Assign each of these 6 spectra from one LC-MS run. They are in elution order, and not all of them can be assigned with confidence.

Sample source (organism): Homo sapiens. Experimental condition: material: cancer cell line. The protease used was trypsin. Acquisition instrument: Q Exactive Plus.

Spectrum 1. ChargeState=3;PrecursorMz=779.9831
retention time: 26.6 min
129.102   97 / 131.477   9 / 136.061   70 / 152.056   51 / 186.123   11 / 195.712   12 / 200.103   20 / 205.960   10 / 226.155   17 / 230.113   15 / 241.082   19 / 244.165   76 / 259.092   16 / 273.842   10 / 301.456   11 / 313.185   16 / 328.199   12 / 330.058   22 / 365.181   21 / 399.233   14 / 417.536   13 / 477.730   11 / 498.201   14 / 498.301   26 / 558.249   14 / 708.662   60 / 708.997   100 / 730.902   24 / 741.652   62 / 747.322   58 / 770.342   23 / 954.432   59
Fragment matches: y1-H2O at 129.10 | y2-H2O at 226.16 | y2 at 244.17 | y3-H3PO4 at 313.19 | b3 at 328.20 | b4 at 399.23 | b9-H3PO4++ at 477.73 | y4 at 498.20 | b5 at 498.30 | p-H3PO4+++ at 747.32 | y7 at 770.34
Hits:
1. KAQAVS[Phospho]EEEEEEEGKSSS[Phospho]PK (prob. 0.70)
2. KAQAVSEEEEEEEGKS[Phospho]SS[Phospho]PK (prob. 0.10)
3. KAQAVSEEEEEEEGKSS[Phospho]S[Phospho]PK (prob. 0.05)
The doubt is over which residue is modified.

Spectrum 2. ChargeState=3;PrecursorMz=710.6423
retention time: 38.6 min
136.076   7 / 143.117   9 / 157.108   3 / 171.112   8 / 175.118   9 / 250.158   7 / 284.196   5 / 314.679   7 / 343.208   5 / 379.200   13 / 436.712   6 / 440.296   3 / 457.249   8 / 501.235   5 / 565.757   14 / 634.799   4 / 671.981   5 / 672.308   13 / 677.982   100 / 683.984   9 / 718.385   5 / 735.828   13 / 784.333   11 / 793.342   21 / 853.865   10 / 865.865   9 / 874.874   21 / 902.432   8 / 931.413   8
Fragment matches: imm(Y) at 136.08 | int. GL-CO at 143.12 | y1-H2O at 157.11 | int. GL at 171.11 | y1 at 175.12 | y4++ at 250.16 | int. GLL at 284.20 | y5++ at 314.68 | y3 at 343.21 | y6++ at 379.20 | y7++ at 436.71 | b4 at 440.30 | y8++ at 501.24 | y9++ at 565.76 | p-H3PO4+++ at 677.98 | b6 at 718.39 | b8-H3PO4 at 902.43
Hits:
1. RGLLYDS[Phospho]DEEDEERPAR (prob. 0.98)

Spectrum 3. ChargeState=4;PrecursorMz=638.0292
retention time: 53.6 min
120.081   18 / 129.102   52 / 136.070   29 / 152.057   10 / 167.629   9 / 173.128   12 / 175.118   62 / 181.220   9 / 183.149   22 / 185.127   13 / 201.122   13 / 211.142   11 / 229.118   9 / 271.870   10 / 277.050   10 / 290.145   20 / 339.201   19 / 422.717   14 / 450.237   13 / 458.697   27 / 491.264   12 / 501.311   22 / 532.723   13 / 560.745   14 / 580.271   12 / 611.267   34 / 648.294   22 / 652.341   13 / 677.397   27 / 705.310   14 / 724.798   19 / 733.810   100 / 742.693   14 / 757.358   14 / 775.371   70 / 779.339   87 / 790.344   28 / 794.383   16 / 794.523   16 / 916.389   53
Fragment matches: imm(F) at 120.08 | y1 at 175.12 | int. PL-CO at 183.15 | int. PL at 211.14 | y2 at 290.15 | y7++ at 458.70 | y9++ at 560.75 | y10++ at 611.27 | y5 at 648.29 | y13-H2O++ at 724.80 | y13++ at 733.81 | b7-H3PO4 at 775.37 | y6 at 779.34 | y14++ at 790.34 | y7 at 916.39
Hits:
1. KLTAT[Phospho]PT[Phospho]PLGGMTGFHMQTEDR (prob. 0.65)
2. KLT[Phospho]AT[Phospho]PTPLGGMTGFHMQTEDR (prob. 0.15)
3. KLT[Phospho]ATPT[Phospho]PLGGMTGFHMQTEDR (prob. 0.15)
The doubt is over which residue is modified.

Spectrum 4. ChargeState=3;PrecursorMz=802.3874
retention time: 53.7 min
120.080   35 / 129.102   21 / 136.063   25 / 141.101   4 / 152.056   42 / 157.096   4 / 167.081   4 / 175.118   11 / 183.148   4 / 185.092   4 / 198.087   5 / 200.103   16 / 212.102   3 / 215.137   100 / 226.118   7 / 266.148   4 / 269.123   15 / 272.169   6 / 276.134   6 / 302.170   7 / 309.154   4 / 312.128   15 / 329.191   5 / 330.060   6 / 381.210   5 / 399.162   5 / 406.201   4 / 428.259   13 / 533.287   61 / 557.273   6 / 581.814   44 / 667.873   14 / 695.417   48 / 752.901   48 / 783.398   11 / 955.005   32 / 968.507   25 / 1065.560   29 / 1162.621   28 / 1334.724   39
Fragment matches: y1 at 175.12 | int. PAG at 226.12 | int. PPA at 266.15 | y3 at 329.19 | y4 at 428.26 | y10++ at 533.29 | y11++ at 581.81 | y9 at 968.51 | y10 at 1065.56 | y11 at 1162.62
Hits:
1. GDGVT[Phospho]PPAGTAAPAPPPLSQDVPGR (prob. 0.85)
2. GDGVTPPAGT[Phospho]AAPAPPPLSQDVPGR (prob. 0.05)
The doubt is over which residue is modified.

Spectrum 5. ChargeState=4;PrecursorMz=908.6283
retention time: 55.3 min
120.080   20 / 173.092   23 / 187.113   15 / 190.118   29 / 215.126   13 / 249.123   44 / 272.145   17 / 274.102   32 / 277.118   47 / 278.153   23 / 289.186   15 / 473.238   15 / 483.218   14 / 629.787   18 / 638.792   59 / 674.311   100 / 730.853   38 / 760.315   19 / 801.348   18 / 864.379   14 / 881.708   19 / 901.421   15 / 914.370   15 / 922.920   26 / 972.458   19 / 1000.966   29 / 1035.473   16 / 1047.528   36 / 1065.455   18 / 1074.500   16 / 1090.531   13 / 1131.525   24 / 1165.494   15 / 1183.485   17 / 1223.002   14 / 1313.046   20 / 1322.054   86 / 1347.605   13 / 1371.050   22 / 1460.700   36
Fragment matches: imm(F) at 120.08 | a2 at 249.12 | int. TGD at 274.10 | b2 at 277.12 | y2 at 278.15 | b4-H2O at 473.24 | y15-H3PO4++ at 864.38 | y23+++ at 914.37 | y18-H3PO4++ at 1065.46 | y10-H2O at 1131.53 | y20-H3PO4++ at 1165.49 | y21-H3PO4++ at 1223.00 | b23-H3PO4++ at 1322.05 | b23++ at 1371.05
Hits:
1. EFITGDVEPTDAESEWHS[Phospho]ENEEEEKLAGDMK (prob. 0.85)
2. EFITGDVEPTDAES[Phospho]EWHSENEEEEKLAGDMK (prob. 0.05)
The doubt is over which residue is modified.

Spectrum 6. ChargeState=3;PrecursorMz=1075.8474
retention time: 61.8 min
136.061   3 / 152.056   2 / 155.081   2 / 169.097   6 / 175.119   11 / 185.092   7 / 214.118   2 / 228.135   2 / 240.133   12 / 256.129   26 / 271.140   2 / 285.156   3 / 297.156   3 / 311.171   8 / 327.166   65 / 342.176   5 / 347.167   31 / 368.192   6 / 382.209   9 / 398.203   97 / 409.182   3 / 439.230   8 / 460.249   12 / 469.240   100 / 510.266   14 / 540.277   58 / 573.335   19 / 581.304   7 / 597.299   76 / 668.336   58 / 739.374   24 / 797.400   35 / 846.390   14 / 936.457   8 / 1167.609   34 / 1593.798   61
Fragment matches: int. PG at 155.08 | int. AP at 169.10 | y1 at 175.12 | b2 at 185.09 | int. AAA at 214.12 | a3 at 228.14 | int. AAP at 240.13 | b3 at 256.13 | int. AAAG at 271.14 | int. QGV at 285.16 | int. AGAP at 297.16 | int. AAPA at 311.17 | b4 at 327.17 | y3 at 347.17 | int. PAAAA at 382.21 | b5 at 398.20 | int. PAAAAG at 439.23 | y4 at 460.25 | b6 at 469.24 | b7 at 540.28 | y5 at 573.34 | b8 at 597.30 | b9 at 668.34 | b10 at 739.37 | y18-H3PO4++ at 797.40 | y18++ at 846.39 | b13-H2O at 936.46 | y12-H3PO4 at 1167.61 | y18-H3PO4 at 1593.80
Hits:
1. [Acetyl]-AAAAAAAGAAGSAAPAAAAGAPGSGGAPSGS[Phospho]QGVLIGDR (prob. 0.80)
2. [Acetyl]-AAAAAAAGAAGSAAPAAAAGAPGSGGAPS[Phospho]GSQGVLIGDR (prob. 0.10)
The doubt is over which residue is modified.